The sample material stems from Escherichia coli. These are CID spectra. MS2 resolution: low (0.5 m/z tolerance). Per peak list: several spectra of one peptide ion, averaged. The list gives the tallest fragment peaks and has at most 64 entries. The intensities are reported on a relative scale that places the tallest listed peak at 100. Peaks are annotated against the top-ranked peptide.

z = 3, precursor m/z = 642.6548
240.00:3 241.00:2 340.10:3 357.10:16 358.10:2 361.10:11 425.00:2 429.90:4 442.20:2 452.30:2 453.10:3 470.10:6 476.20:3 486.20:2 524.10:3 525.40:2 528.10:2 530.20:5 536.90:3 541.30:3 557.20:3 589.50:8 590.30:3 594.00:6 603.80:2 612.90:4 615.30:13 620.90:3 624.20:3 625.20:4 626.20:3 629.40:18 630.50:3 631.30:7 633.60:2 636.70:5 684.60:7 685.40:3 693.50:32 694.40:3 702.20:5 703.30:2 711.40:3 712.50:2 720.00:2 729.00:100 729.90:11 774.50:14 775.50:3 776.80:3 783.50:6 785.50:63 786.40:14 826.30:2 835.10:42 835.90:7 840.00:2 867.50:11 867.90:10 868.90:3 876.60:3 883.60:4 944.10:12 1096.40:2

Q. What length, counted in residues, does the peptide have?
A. The peptide is 17 residues long.

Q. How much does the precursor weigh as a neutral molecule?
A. Applying (m/z − 1.00728) × 3 yields 1924.943 Da.

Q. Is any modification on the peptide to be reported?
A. Yes - carbamidomethylation on C1.

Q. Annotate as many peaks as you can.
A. [(361.10, "y3 +ADR"), (476.20, "y4 +D"), (702.20, "y6 +PE"), (536.90, "y9^2 +TLR"), (594.00, "y10^2 +N"), (629.40, "y11^2 +A"), (693.50, "y12^2 +Q"), (729.00, "y13^2 +A"), (785.50, "y14^2 +L"), (835.10, "y15^2 +V"), (883.60, "y16^2 +P"), (589.50, "y16^3"), (357.10, "b3 +C[+57.0215]PV"), (470.10, "b4 +L"), (541.30, "b5 +A"), (612.90, "b11^2"), (783.50, "b14^2 +PED"), (240.00, "b2-H2O"), (774.50, "b14-H2O^2"), (867.50, "b16-H2O^2"), (358.10, "b3 isotope"), (703.30, "y6 isotope")]

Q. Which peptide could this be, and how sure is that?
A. C[+57.0215]PVLAQANTLRPEDADR
How sure: 0.99
Other candidates: none close

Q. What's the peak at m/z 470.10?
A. m/z 470.10, ion b4, the first 4 residues (CPVL), charge 1+.